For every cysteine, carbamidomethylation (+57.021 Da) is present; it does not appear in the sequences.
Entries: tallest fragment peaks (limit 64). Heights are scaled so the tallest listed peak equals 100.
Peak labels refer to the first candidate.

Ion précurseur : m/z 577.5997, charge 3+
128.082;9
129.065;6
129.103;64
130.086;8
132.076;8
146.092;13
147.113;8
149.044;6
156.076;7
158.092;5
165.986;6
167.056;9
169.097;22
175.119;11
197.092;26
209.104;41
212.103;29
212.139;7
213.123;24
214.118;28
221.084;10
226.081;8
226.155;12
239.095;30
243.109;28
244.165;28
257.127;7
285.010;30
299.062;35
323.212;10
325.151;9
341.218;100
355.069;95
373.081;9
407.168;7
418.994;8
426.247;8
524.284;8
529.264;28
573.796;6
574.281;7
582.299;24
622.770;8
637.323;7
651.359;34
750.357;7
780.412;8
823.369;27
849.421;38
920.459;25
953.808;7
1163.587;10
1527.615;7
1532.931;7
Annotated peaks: 129.103 (y1-H2O), 130.086 (y1-NH3), 147.113 (y1), 197.092 (b2-NH3), 214.118 (b2), 226.155 (y2-H2O), 244.165 (y2), 325.151 (b3-NH3), 341.218 (y3), 524.284 (y5-H3PO4), 582.299 (y11-H3PO4++), 622.770 (y11-NH3++), 750.357 (y6), 1163.587 (y11-H3PO4)
Leading candidate: VNQQPNANDKNS(ph)PPK
Estimated probability: 99%
Alternatives: none in contention
Formula: C68H112N23O28P
Calculated mass: 1729.7785 Da
Precursor error: -0.7 ppm
Intensity explained: 33%
Bond coverage: 5 of 14
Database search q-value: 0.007
Observed mass: 1729.777 Da
Residues whose order the peaks leave open: V1-N2, Q3-D9, K10-S12

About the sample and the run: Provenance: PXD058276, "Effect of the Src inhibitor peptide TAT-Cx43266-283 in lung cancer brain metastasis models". The sample under study is from Mus musculus. Sample details: extract: phosphopeptides (titanium dioxide enrichment). The enzyme used for digestion was trypsin. Instrument of acquisition: Q Exactive.